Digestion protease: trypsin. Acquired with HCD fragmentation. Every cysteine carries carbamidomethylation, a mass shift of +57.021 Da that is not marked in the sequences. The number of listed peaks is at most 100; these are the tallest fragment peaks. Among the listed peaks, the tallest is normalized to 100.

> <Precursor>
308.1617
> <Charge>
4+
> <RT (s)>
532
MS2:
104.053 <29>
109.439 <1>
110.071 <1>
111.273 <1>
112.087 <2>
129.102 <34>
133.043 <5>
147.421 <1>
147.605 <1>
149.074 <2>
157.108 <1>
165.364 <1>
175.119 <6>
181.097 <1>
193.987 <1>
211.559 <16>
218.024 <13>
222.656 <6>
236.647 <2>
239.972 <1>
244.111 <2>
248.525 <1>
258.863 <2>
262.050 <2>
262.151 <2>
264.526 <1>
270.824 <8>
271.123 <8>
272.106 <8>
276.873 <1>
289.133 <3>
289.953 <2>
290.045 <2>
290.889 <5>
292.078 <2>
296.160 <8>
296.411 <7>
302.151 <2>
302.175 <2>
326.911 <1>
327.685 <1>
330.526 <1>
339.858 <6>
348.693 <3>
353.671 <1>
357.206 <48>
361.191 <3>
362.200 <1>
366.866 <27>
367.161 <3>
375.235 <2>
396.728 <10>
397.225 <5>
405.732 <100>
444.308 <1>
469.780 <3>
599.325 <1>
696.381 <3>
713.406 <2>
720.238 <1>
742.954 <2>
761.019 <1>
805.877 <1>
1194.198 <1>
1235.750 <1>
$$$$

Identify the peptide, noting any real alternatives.
MCKPPGDRLR [99%]

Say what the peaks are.
immonium M 104.05; immonium R-NH3 112.09; immonium C(cam) 133.04; y1-H2O+ 157.11; y1+ 175.12; y3++ 222.66; y7+++ 270.82; CK internal 289.13; b2+ 292.08; y6-NH3++ 348.69; y6++ 357.21; y9+++ 366.87; PPGD internal 367.16; y7-H2O++ 396.73; y7++ 405.73; y3+ 444.31; y8++ 469.78; y5-NH3+ 599.33; y6-NH3+ 696.38; y6+ 713.41